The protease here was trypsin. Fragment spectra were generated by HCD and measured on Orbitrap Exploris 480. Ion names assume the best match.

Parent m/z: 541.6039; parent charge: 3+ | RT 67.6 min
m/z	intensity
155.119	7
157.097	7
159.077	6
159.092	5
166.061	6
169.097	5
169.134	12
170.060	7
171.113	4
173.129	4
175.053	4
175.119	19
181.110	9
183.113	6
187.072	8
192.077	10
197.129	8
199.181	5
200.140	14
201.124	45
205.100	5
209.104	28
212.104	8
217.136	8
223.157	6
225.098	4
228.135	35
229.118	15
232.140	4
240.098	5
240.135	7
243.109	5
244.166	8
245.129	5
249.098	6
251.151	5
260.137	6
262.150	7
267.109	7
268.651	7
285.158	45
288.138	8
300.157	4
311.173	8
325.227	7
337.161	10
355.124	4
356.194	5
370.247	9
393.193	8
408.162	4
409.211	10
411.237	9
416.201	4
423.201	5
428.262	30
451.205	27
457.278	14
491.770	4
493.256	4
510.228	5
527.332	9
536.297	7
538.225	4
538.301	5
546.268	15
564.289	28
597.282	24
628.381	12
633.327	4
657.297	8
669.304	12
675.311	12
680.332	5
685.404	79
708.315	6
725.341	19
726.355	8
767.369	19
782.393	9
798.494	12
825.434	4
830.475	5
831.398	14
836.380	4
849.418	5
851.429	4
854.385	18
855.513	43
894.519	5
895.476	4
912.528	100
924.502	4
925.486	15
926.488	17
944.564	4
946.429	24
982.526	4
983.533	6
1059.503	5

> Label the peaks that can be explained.
b2 209.104, b5 564.289, b4 451.205, y8 946.429, y13-H2O 2+ 767.369, y4 546.268, y7 831.398, y5 675.311, b3 337.161, y3 409.211, a2 181.110, y5-H2O 657.297, a5 536.297, y9 1059.503, b8 849.418, y7 2+ 416.201

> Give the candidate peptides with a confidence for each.
AHQNLLDGVEHFDK (prob. 99%)

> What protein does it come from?
Thymosin beta (733028, A0A8R2M5U8), residues 157 to 170.

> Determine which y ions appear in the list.
y3, y4, y5, y7, y8 and y9.

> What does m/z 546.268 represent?
m/z 546.268 = y4; the last 4 residues (HFDK), charge 1+.

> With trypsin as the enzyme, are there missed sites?
None were missed.